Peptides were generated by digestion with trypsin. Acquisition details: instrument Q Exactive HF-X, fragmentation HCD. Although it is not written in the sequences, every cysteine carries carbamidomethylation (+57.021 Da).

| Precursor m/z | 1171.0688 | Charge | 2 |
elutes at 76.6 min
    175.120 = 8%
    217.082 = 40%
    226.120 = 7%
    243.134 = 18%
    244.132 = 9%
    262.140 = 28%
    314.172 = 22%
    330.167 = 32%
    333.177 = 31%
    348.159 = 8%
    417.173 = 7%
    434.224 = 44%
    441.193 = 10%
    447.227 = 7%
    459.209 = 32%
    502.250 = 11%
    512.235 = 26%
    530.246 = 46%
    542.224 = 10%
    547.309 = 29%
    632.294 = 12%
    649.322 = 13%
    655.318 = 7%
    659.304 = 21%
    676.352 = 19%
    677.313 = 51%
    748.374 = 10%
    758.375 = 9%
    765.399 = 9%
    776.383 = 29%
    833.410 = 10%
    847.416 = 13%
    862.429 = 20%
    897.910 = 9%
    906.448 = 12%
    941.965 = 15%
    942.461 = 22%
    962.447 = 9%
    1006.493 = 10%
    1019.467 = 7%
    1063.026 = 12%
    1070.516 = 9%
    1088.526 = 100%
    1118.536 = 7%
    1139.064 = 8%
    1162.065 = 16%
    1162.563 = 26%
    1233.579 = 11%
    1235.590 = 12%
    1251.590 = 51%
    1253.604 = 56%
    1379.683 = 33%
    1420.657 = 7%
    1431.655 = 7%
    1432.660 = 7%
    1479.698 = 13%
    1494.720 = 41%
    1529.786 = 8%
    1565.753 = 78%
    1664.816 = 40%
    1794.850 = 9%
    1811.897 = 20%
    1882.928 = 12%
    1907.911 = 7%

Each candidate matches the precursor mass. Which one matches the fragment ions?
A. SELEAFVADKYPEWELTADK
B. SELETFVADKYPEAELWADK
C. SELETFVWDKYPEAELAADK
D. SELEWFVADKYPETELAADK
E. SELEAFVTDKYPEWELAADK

The answer is A.

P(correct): 0.99
Interpreted peaks: 217.082: b2+; 243.134: int(EL); 244.132: y2-H2O+; 262.140: y2+; 314.172: int(LEA); 330.167: b3+; 333.177: y3+; 434.224: y4+; 441.193: b4-H2O+; 447.227: int(EAFV); 459.209: b4+; 502.250: a5+; 512.235: b5-H2O+; 530.246: b5+; 542.224: int(PEWE); 547.309: y5+; 649.322: a6+; 659.304: b6-H2O+; 676.352: y6+; 677.313: b6+; 758.375: b7-H2O+; 776.383: b7+; 847.416: b8+; 862.429: y7+; 897.910: b15++; 906.448: y15++; 941.965: y16++; 942.461: y16++ M+1; 962.447: b9+; 1006.493: y17++; 1063.026: y18++; 1070.516: y9-H2O+; 1088.526: y9+; 1118.536: y19-H2O++; 1162.065: p-H2O++; 1162.563: p-NH3++; 1233.579: y10-H2O+; 1235.590: b11-H2O+; 1251.590: y10+; 1253.604: b11+; 1379.683: y11+; 1479.698: b13+; 1494.720: y12+; 1565.753: y13+; 1664.816: y14+; 1811.897: y15+; 1882.928: y16+; 1907.911: b16+